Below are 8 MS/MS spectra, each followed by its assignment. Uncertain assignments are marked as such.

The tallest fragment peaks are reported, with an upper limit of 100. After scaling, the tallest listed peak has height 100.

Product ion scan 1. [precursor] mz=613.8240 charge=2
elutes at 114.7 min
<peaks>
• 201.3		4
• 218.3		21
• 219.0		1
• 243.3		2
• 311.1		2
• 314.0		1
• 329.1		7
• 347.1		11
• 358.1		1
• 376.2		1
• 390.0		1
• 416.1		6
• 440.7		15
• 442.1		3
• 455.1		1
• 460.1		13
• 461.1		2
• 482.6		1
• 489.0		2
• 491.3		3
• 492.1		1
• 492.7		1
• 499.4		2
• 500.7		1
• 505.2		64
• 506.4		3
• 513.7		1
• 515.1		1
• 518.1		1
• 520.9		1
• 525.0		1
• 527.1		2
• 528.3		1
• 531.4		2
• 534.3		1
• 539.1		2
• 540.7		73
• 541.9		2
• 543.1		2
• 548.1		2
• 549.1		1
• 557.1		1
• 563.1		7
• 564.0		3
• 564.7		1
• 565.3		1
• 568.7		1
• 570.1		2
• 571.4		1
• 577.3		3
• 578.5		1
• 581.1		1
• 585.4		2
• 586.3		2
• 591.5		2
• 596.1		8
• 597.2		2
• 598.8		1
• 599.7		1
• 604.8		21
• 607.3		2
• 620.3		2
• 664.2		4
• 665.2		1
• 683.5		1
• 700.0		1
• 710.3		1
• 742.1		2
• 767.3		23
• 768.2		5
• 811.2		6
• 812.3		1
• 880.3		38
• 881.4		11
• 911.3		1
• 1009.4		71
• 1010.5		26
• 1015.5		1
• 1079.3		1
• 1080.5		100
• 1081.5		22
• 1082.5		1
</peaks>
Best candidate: [+229.1629]-WFGFLEAQ
Estimated confidence: 0.99
Alternatives: none
Assigned peaks: 329.1 -> y3-18; 347.1 -> y3; 416.1 -> b1; 442.1 -> y4-18; 460.1 -> y4; 461.1 -> y4 isotope; 563.1 -> b2; 564.0 -> b2 isotope; 604.8 -> precursor-18^2+; 664.2 -> y6; 665.2 -> y6 isotope; 767.3 -> b4; 768.2 -> b4 isotope; 811.2 -> y7; 812.3 -> y7 isotope; 880.3 -> b5; 881.4 -> b5 isotope; 1009.4 -> b6; 1010.5 -> b6 isotope; 1080.5 -> b7; 1081.5 -> b7 isotope

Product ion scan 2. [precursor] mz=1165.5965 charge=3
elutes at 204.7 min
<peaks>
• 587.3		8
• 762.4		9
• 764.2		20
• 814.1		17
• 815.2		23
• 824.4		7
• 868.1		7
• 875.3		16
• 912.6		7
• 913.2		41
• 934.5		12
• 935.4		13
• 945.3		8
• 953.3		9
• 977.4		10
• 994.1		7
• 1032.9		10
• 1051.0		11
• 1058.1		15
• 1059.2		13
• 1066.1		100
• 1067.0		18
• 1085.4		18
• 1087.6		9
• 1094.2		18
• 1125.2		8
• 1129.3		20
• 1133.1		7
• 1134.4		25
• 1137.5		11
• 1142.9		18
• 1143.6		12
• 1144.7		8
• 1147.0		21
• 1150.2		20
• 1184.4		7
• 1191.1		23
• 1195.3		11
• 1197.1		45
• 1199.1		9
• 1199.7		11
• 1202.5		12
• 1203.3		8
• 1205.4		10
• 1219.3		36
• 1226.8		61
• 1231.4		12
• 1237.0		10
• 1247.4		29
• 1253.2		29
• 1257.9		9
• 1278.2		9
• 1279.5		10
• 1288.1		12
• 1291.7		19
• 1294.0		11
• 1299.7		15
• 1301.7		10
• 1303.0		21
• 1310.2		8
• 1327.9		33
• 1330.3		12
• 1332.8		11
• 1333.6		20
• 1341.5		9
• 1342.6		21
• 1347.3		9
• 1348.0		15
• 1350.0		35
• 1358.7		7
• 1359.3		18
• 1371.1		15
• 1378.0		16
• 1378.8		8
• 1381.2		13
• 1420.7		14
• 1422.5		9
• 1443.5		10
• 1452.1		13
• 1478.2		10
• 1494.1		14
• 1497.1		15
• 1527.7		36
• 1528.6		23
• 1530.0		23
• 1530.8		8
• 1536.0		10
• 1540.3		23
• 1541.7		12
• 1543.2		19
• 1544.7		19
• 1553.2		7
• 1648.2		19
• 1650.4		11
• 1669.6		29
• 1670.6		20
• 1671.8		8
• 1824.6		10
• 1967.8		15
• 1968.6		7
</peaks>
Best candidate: [+229.1629]-DELAGVMIFSTM[+15.9949]EPEAPDLDLVEIEQK[+229.1629] isolated at M+1
Estimated confidence: 0.85
Alternatives: none
Assigned peaks: 587.3 -> b3; 875.3 -> y5; 913.2 -> y14^2+; 945.3 -> b7; 977.4 -> y15^2+; 1051.0 -> y16^2+; 1087.6 -> y7; 1184.4 -> y8-18; 1202.5 -> y8; 1203.3 -> y8 isotope; 1205.4 -> b9; 1310.2 -> b22^2+; 1527.7 -> y11; 1528.6 -> y11 isotope; 1669.6 -> b13; 1670.6 -> b13 isotope

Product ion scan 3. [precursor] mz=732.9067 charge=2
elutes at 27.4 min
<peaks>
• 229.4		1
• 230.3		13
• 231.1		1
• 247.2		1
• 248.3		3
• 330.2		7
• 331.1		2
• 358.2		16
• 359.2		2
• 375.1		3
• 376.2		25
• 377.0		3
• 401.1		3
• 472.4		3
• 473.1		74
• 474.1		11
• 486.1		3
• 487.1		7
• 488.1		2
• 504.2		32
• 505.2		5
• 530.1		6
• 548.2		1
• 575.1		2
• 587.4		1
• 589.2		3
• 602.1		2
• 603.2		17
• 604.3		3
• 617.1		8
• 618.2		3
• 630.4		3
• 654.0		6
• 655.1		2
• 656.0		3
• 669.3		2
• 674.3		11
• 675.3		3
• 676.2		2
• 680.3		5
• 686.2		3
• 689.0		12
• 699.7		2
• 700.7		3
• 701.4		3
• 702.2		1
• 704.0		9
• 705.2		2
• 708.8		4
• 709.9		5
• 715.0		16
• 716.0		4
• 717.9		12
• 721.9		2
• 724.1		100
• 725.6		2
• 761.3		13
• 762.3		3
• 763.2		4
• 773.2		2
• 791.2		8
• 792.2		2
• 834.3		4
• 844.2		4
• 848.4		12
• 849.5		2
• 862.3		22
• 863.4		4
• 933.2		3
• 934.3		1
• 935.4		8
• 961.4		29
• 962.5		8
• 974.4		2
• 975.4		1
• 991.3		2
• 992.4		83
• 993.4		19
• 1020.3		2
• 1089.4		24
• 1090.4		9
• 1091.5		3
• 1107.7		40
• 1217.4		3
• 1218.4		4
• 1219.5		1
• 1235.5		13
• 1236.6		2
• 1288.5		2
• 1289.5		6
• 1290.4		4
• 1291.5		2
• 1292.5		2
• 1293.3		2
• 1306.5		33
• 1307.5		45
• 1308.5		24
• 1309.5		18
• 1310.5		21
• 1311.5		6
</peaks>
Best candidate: [+229.1629]-QN[+0.9840]GSSSAVQK[+229.1629]
Estimated confidence: 0.98
Alternatives: none
Assigned peaks: 330.2 -> a1; 358.2 -> b1 or y1-18; 376.2 -> y1; 377.0 -> y1 isotope; 473.1 -> b2; 474.1 -> b2 isotope; 504.2 -> y2; 505.2 -> y2 isotope; 530.1 -> b3; 589.2 -> a4; 603.2 -> y3; 604.3 -> y3 isotope; 617.1 -> b4; 618.2 -> b4 isotope; 674.3 -> y4; 675.3 -> y4 isotope; 686.2 -> b5-18; 724.1 -> precursor-18^2+; 761.3 -> y5; 762.3 -> y5 isotope; 773.2 -> b6-18; 791.2 -> b6; 792.2 -> b6 isotope; 848.4 -> y6; 849.5 -> y6 isotope; 862.3 -> b7; 863.4 -> b7 isotope; 935.4 -> y7; 961.4 -> b8; 962.5 -> b8 isotope; 992.4 -> y8; 993.4 -> y8 isotope; 1089.4 -> b9; 1107.7 -> y9

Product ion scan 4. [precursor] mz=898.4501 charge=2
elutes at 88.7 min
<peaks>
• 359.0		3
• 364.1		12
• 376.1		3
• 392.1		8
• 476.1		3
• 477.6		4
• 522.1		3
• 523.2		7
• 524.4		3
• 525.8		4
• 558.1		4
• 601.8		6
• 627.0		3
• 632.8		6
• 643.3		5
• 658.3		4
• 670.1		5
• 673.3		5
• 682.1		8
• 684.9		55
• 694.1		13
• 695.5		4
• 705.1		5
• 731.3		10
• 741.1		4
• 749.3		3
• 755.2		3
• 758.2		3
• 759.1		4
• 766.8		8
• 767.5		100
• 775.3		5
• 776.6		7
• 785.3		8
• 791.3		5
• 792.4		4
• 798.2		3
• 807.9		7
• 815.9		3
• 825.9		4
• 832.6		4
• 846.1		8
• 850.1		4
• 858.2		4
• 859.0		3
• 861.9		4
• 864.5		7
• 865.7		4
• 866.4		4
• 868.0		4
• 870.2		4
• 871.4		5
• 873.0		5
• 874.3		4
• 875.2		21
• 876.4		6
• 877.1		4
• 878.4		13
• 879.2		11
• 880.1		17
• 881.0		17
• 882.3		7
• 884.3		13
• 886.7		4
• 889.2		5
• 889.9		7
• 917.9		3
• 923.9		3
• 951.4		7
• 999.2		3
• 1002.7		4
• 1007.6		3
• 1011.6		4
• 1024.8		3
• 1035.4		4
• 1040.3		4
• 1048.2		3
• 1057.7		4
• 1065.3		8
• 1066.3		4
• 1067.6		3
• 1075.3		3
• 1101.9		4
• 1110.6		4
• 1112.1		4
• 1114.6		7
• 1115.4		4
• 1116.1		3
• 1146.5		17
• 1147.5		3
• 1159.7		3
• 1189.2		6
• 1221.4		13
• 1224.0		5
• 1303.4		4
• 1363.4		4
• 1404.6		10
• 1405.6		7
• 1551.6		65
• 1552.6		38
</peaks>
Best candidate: unidentified

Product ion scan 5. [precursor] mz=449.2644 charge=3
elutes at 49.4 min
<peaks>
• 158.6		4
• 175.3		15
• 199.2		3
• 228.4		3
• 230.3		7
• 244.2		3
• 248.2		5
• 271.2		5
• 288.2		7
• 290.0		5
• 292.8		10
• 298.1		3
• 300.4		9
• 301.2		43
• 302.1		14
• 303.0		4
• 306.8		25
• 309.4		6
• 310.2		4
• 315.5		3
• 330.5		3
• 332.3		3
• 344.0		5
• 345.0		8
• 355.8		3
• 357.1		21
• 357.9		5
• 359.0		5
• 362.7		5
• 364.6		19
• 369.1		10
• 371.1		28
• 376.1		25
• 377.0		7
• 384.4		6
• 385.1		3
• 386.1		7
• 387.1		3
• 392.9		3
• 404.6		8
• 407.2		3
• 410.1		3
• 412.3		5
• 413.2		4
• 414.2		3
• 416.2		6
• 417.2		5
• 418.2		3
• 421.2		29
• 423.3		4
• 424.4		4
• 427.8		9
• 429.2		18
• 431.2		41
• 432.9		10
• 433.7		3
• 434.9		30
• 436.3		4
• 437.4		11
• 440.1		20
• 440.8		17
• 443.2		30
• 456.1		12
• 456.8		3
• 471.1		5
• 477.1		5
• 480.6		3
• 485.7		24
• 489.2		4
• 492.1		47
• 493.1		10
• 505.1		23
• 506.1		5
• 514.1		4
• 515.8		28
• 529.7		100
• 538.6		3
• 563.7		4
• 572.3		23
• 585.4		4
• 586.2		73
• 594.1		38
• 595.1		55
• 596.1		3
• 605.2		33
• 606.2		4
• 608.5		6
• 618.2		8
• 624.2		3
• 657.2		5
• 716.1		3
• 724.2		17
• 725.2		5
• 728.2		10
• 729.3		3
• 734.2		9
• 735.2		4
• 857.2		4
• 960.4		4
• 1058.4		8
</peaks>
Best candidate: [+229.1629]-RPEELGFLR
Estimated confidence: 0.99
Alternatives: none
Assigned peaks: 288.2 -> y2; 306.8 -> b3^2+; 371.1 -> b4^2+; 386.1 -> b1; 427.8 -> b5^2+; 434.9 -> y3; 443.2 -> precursor-18^3+; 456.1 -> b6^2+; 480.6 -> y8^2+; 492.1 -> y4; 493.1 -> y4 isotope; 529.7 -> b7^2+; 586.2 -> b8^2+; 594.1 -> b3-18; 605.2 -> y5; 606.2 -> y5 isotope; 734.2 -> y6; 735.2 -> y6 isotope; 960.4 -> y8; 1058.4 -> b7

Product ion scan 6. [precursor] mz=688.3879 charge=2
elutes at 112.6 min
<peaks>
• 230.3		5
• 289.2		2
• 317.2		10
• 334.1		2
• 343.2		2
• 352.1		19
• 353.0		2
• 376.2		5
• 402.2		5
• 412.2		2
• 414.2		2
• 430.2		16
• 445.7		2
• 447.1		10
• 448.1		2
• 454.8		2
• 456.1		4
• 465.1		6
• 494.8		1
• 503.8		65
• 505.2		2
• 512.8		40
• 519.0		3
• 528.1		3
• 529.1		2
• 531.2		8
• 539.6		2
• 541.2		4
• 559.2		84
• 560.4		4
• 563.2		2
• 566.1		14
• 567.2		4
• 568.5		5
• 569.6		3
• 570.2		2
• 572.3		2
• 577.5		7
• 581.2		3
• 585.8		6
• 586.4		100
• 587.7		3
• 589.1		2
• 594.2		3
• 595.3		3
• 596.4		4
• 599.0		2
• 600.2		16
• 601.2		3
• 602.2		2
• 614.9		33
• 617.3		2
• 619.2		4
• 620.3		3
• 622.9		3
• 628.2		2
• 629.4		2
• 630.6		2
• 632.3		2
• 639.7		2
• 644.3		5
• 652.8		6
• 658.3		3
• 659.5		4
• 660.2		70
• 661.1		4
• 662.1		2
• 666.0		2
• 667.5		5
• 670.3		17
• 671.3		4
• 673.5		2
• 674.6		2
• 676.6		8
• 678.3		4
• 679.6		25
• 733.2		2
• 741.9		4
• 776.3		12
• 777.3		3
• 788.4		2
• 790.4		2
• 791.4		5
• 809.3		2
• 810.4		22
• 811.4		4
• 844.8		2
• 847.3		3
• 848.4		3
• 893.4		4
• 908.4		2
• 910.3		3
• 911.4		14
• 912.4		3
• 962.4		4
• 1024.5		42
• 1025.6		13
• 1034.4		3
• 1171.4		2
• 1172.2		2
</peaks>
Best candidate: [+229.1629]-ALGEPITLFGE
Estimated confidence: 0.99
Alternatives: none
Assigned peaks: 334.1 -> y3-18; 352.1 -> y3; 353.0 -> y3 isotope; 414.2 -> b2; 447.1 -> y4-18; 465.1 -> y4; 566.1 -> y5; 567.2 -> y5 isotope; 572.3 -> a4; 600.2 -> b4; 601.2 -> b4 isotope; 679.6 -> precursor-18^2+; 776.3 -> y7; 777.3 -> y7 isotope; 810.4 -> b6; 811.4 -> b6 isotope; 893.4 -> b7-18; 911.4 -> b7; 912.4 -> b7 isotope; 962.4 -> y9; 1024.5 -> b8; 1025.6 -> b8 isotope

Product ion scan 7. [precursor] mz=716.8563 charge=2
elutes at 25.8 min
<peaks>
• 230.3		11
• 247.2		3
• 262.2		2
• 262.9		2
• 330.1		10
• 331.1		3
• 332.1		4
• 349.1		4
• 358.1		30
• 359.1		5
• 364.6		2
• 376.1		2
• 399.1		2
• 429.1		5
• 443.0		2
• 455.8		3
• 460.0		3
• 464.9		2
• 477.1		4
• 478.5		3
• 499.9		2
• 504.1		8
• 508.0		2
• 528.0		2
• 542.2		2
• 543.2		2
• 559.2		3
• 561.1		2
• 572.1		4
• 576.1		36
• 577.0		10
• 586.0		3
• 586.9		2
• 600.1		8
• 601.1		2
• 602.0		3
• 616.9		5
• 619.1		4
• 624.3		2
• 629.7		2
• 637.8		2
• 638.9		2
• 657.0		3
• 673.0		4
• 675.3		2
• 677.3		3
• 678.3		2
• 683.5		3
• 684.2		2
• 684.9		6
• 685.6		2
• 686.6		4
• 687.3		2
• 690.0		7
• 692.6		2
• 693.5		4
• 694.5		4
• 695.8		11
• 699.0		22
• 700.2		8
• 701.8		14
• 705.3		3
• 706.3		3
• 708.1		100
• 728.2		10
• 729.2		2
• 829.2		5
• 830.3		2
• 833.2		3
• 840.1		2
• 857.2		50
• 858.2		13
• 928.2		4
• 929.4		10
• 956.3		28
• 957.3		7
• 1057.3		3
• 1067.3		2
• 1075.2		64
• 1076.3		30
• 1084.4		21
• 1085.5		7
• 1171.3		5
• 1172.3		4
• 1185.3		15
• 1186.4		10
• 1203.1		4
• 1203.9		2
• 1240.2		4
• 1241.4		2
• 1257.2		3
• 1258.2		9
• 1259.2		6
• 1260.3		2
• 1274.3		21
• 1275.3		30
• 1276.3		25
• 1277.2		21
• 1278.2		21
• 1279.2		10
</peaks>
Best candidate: [+229.1629]-QE[-18.0106]MQEVQSSR
Estimated confidence: 0.75
Alternatives: none
Assigned peaks: 330.1 -> a1; 332.1 -> y3-17; 349.1 -> y3; 358.1 -> b1; 359.1 -> b1 isotope; 460.0 -> y4-17; 477.1 -> y4; 559.2 -> y5-17; 572.1 -> a3; 576.1 -> y5; 577.0 -> y5 isotope; 600.1 -> b3; 601.1 -> b3 isotope; 705.3 -> y6; 708.1 -> precursor-18^2+; 728.2 -> b4; 729.2 -> b4 isotope; 829.2 -> a5; 833.2 -> y7; 857.2 -> b5; 858.2 -> b5 isotope; 956.3 -> b6; 957.3 -> b6 isotope; 1057.3 -> y9-18; 1067.3 -> b7-17; 1075.2 -> y9; 1076.3 -> y9 isotope; 1084.4 -> b7; 1085.5 -> b7 isotope; 1171.3 -> b8; 1172.3 -> b8 isotope

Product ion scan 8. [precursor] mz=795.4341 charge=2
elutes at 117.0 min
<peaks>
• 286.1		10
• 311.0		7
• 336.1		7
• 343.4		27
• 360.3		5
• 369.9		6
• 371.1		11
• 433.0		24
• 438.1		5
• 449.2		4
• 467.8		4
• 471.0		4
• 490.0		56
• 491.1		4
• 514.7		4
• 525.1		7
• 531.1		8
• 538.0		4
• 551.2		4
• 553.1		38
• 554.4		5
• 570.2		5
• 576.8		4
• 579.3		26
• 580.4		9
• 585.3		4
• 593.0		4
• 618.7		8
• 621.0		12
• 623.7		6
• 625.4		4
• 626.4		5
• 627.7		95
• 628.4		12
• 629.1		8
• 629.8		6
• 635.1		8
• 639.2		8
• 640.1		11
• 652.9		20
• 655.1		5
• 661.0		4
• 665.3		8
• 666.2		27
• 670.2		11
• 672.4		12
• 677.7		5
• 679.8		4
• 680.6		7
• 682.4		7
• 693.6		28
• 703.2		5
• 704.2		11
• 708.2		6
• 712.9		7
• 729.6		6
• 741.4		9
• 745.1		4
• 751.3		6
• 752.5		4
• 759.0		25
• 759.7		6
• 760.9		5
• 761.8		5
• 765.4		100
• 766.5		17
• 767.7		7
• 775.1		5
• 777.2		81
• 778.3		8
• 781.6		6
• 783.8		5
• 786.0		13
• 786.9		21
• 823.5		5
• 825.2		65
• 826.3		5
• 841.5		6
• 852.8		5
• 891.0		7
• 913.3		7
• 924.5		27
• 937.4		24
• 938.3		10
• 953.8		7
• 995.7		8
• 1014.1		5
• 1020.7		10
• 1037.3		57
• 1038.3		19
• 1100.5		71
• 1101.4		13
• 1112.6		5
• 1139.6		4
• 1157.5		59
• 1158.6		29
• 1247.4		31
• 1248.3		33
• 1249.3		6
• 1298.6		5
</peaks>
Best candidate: [+229.1629]-IPIIVGDYGPMW
Estimated confidence: 0.99
Alternatives: none
Assigned peaks: 336.1 -> y2; 433.0 -> y3; 490.0 -> y4; 491.1 -> y4 isotope; 525.1 -> a3; 553.1 -> b3; 635.1 -> y5-18; 652.9 -> y5; 666.2 -> b4; 765.4 -> b5; 766.5 -> b5 isotope; 825.2 -> y7; 826.3 -> y7 isotope; 924.5 -> y8; 937.4 -> b7; 938.3 -> b7 isotope; 1037.3 -> y9; 1038.3 -> y9 isotope; 1100.5 -> b8; 1101.4 -> b8 isotope; 1139.6 -> b9-18; 1157.5 -> b9; 1158.6 -> b9 isotope; 1247.4 -> y11

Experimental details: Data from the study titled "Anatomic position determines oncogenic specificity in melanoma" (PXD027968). The sample was sourced from Homo sapiens. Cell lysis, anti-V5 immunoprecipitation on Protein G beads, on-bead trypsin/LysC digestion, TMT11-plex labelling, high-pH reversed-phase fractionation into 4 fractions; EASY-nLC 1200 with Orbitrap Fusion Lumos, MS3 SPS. Sample details: strain: WM3918; material: melanoma cells; genotype: CRKL overexpression; extract: anti-V5 immunoprecipitation; multiplexed groups: V5-tagged CRKL bait (6 replicates) and untagged CRKL control (5 replicates). Enzyme: trypsin. Instrument and fragmentation method: Orbitrap Fusion Lumos, CID. Fragment tolerance: 0.5 m/z.